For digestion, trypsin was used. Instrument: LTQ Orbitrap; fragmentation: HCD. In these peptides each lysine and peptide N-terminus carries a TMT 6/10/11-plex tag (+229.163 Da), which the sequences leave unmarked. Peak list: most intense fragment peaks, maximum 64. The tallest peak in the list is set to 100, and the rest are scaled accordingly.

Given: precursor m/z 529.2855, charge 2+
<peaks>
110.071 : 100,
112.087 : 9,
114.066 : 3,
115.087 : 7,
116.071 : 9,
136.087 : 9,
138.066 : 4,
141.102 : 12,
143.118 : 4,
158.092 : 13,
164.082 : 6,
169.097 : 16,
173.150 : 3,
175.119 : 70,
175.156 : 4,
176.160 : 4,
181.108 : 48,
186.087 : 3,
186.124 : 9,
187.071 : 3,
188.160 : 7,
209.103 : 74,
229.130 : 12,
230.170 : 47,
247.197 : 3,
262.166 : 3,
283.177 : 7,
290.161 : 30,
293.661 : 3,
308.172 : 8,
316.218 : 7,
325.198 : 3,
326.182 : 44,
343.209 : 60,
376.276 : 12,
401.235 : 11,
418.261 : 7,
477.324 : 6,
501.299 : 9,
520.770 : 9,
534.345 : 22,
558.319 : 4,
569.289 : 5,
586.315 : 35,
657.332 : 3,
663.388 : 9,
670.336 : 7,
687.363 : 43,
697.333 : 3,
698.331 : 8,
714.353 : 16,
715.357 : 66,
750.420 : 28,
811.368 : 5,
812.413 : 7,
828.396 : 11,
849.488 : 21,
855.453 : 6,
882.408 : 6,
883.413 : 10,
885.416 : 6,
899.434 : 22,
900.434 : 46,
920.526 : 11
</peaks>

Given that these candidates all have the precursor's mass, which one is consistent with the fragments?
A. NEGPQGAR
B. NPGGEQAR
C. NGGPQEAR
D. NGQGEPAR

D; NGQGEPAR. The number of matched b and y ions is 3 for A, 3 for B, 5 for C and 8 for D.

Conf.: 99%
Peaks accounted for: [(175.119, "y1"), (343.209, "y3"), (657.332, "y6"), (714.353, "y7"), (401.235, "b2"), (586.315, "b4"), (715.357, "b5"), (812.413, "b6"), (158.092, "y1-NH3"), (229.130, "y2-NH3"), (325.198, "y3-H2O"), (326.182, "y3-NH3"), (697.333, "y7-NH3"), (569.289, "b4-NH3"), (698.331, "b5-NH3"), (316.218, "a1"), (501.299, "a3"), (558.319, "a4"), (687.363, "a5"), (520.770, "p-NH3++"), (112.087, "imm. R-NH3"), (230.170, "intact tag")]